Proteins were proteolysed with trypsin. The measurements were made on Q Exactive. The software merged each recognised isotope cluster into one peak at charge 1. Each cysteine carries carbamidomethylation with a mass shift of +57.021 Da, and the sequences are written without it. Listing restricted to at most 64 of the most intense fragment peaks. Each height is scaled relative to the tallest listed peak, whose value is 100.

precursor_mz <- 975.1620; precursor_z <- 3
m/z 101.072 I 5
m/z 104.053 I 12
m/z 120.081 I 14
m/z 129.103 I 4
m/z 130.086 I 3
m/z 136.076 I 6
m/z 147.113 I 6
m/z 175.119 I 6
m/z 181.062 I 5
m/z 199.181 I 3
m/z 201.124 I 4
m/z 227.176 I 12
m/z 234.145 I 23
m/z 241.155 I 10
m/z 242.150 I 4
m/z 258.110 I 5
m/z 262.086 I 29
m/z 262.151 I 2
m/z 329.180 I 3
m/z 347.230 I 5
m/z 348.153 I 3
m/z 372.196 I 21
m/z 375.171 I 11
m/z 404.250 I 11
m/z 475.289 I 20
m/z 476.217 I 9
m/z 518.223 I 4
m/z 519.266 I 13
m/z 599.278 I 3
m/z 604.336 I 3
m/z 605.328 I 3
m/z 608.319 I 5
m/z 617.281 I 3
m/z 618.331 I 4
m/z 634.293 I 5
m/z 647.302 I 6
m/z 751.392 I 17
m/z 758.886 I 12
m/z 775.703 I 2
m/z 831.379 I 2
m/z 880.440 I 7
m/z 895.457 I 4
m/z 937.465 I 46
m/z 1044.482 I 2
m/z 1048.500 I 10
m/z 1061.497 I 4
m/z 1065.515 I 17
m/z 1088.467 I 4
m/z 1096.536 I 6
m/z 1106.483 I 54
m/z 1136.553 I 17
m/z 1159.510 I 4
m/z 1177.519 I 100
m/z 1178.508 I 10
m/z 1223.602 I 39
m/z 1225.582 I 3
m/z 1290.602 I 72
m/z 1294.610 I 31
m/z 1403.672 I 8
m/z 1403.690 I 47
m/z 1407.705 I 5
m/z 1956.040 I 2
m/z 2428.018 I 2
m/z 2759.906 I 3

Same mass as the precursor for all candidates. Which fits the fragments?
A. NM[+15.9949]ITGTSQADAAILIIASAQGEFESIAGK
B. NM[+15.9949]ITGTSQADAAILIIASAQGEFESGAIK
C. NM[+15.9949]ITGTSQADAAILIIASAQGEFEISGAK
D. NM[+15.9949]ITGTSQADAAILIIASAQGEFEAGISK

Choice D, NM[+15.9949]ITGTSQADAAILIIASAQGEFEAGISK. Matched b and y ions: 19 for A, 19 for B, 19 for C and 22 for D.

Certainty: 0.99
Assignments: 101.07 = Q immonium | 104.05 = M immonium | 120.08 = F immonium | 129.10 = y1-H2O | 130.09 = y1-NH3 | 147.11 = y1 | 199.18 = internal-IL-CO | 201.12 = internal-IS | 227.18 = internal-IL | 234.15 = y2 | 242.15 = internal-AGI | 258.11 = internal-ADA | 262.09 = b2 | 329.18 = internal-AGIS | 347.23 = y3 | 348.15 = internal-FEA | 375.17 = b3 | 404.25 = y4 | 475.29 = y5 | 476.22 = b4 | 604.34 = y6 | 634.29 = b6 | 751.39 = y7 | 831.38 = b8-H2O | 880.44 = y8 | 937.47 = y9 | 1048.50 = y10-NH3 | 1065.52 = y10 | 1088.47 = b11-H2O | 1106.48 = b11 | 1136.55 = y11 | 1159.51 = b12-H2O | 1177.52 = b12 | 1223.60 = y12 | 1290.60 = b13 | 1294.61 = y13 | 1403.69 = b14 | 1407.71 = y14